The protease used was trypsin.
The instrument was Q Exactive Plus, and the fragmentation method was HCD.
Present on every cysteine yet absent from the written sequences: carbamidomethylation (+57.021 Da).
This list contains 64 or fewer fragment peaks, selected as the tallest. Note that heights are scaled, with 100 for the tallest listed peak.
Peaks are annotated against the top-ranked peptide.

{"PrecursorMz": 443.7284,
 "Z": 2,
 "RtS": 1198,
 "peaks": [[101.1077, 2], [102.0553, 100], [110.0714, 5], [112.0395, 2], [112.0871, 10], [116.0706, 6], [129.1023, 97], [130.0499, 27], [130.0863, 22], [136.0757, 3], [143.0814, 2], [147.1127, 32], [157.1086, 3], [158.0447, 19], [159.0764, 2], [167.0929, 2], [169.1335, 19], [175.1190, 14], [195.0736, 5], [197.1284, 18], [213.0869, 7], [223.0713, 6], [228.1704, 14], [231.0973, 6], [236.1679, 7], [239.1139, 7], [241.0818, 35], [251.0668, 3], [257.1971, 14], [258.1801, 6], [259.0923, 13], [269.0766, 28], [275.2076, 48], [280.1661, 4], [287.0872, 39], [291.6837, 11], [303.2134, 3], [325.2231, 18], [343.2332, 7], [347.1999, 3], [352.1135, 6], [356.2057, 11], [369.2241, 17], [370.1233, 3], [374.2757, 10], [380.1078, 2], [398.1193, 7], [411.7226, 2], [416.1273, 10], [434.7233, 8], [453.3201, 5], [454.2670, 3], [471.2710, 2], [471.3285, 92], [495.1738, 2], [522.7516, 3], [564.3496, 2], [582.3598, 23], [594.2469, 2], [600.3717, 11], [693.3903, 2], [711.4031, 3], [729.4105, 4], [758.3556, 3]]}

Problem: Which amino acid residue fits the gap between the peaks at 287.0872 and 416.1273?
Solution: The gap comes to 129.0401. The residue that fits is glutamate (E), residue mass 129.0426.

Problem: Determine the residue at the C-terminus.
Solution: Lysine, i.e. K.

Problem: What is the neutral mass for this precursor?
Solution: 885.442 Da [(m/z − 1.00728) × 2].

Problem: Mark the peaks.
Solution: y1 at 147.1127; y2 at 275.2076; y3 at 374.2757; y4 at 471.3285; y4^2+ at 236.1679; y5 at 600.3717; y6 at 729.4105; b1 at 158.0447; b2 at 287.0872; b3 at 416.1273; y1-18 at 129.1023; y1-17 at 130.0863; y2-18 at 257.1971; y2-17 at 258.1801; y4-18 at 453.3201; y5-18 at 582.3598; y5-18^2+ at 291.6837; y6-18 at 711.4031; y6-18^2+ at 356.2057; b2-18 at 269.0766; b3-18 at 398.1193; b4-18 at 495.1738; a1 at 130.0499; a2 at 259.0923; p-18^2+ at 434.7233; int. PV-28 at 169.1335; int. PV at 197.1284; int. VK at 228.1704; int. PVK at 325.2231; int. EPVK at 454.2670; immonium K at 101.1077; immonium E at 102.0553

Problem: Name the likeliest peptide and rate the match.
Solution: [Formyl]-EEEPVKK
Confidence: 85%

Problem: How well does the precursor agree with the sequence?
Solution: Referenced to the computed m/z of 443.7295, the error is -2.4 ppm.